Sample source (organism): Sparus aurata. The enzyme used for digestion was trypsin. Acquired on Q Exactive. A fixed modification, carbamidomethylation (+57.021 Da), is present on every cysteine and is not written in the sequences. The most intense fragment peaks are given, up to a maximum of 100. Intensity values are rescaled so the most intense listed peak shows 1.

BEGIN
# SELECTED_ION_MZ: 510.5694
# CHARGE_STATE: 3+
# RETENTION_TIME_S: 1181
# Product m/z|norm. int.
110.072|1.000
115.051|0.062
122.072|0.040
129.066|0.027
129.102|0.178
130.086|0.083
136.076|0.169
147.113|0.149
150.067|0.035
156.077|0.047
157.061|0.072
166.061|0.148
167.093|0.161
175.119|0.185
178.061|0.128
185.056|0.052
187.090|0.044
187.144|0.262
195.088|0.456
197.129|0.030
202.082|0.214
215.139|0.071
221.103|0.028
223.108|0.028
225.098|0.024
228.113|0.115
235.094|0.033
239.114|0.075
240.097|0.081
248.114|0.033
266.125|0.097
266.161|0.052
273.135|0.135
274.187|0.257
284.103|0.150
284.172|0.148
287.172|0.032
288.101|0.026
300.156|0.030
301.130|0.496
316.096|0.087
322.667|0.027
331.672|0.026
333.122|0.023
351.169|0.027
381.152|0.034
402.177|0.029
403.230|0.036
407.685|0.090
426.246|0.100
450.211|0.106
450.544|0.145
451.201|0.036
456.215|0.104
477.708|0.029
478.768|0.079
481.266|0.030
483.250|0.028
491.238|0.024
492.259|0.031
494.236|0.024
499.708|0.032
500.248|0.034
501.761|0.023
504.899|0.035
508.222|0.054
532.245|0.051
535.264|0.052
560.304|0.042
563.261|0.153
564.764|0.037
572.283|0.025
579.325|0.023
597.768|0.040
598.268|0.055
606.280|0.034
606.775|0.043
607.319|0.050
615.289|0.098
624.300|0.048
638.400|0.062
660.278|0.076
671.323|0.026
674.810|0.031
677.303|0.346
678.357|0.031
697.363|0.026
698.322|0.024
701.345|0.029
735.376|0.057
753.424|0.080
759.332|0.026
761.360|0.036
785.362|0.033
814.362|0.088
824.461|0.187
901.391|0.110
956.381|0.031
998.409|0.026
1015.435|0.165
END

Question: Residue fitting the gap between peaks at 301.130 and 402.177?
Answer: The gap is 101.047, which matches threonine (T), residue mass 101.048.

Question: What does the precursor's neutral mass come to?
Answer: 1528.686 Da, which is the difference m/z − 1.00728 multiplied by 3.

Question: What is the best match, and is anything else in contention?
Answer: YHTINSHNCEVR
Match probability: 0.99
Alternative assignments: nothing close

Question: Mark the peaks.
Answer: 110.072 [imm. H], 136.076 [imm. Y], 175.119 [y1], 187.144 [TI-CO internal], 197.129 [TI-H2O internal], 202.082 [NS internal], 215.139 [TI internal], 221.103 [HT-H2O internal], 225.098 [SH internal], 239.114 [HT internal], 273.135 [a2], 274.187 [y2], 301.130 [b2], 402.177 [b3], 403.230 [y3], 407.685 [y6(2+)], 451.201 [y7(2+)], 456.215 [y11(3+)], 499.708 [y8-NH3(2+)], 508.222 [y8(2+)], 563.261 [y4], 564.764 [y9(2+)], 606.280 [y10-H2O(2+)], 606.775 [y10-NH3(2+)], 615.289 [y10(2+)], 660.278 [y5-NH3], 674.810 [y11-H2O(2+)], 677.303 [y5], 698.322 [b6-H2O], 814.362 [y6], 901.391 [y7], 998.409 [y8-NH3], 1015.435 [y8]
Likely also present: GHADLLQHK [z=2] - 147.113 [y1], 195.088 [b2], 266.125 [b3], 284.172 [y2], 381.152 [b4], 494.236 [b5], 607.319 [b6], 638.400 [y5], 735.376 [b7], 753.424 [y6], 824.461 [y7]